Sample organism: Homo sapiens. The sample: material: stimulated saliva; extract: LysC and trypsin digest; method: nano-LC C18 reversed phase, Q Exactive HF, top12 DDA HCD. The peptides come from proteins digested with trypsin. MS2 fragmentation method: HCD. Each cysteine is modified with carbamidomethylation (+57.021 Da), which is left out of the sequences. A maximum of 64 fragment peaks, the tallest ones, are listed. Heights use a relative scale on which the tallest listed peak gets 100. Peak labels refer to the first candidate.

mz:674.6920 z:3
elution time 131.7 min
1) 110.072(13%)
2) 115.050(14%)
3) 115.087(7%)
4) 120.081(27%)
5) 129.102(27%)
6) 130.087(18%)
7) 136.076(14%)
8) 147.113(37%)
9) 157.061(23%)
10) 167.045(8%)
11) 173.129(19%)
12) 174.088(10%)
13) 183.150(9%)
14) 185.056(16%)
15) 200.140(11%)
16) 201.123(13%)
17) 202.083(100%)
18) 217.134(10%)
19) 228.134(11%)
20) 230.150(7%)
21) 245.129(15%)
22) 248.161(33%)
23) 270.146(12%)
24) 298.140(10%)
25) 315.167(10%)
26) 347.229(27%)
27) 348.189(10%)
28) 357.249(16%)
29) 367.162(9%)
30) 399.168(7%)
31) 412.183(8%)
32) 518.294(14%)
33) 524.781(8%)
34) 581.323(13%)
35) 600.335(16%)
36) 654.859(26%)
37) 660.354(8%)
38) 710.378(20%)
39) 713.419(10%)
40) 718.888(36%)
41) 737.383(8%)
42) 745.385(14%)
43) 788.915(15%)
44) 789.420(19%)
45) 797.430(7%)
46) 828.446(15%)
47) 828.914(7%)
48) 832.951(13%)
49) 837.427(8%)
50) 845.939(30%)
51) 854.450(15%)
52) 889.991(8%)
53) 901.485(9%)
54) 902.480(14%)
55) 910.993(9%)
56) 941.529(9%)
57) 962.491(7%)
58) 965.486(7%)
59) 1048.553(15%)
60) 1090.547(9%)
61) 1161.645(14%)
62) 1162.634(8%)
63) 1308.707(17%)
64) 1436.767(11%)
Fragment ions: 120.081 immonium F | 129.102 y1-18 | 130.087 y1-17 | 147.113 y1 | 173.129 internal VT-28 | 174.088 a2 | 185.056 b2-17 | 200.140 internal NL-28 | 201.123 internal VT | 202.083 b2 | 228.134 internal NL | 230.150 y2-18 | 248.161 y2 | 298.140 b3-17 | 315.167 b3 | 347.229 y3 | 399.168 internal PWD | 412.183 b4-17 | 524.781 y8^2 | 581.323 y9^2 | 654.859 y10^2 | 710.378 y11-17^2 | 718.888 y11^2 | 745.385 y6 | 788.915 y12-17^2 | 789.420 y12-17^2+i | 797.430 y12^2 | 845.939 y13-17^2 | 854.450 y13^2 | 901.485 y7 | 902.480 y14-17^2 | 910.993 y14^2 | 1048.553 y8 | 1161.645 y9 | 1308.707 y10 | 1436.767 y11
Sequence: SNLNR(+0.98)QFLFRPWDVTK, 99%
Formula: C93H140N26O25; Monoisotopic mass: 2021.0483 Da; Bonds covered: 12 of 15; Order taken from the database: S1-N2, P11-D13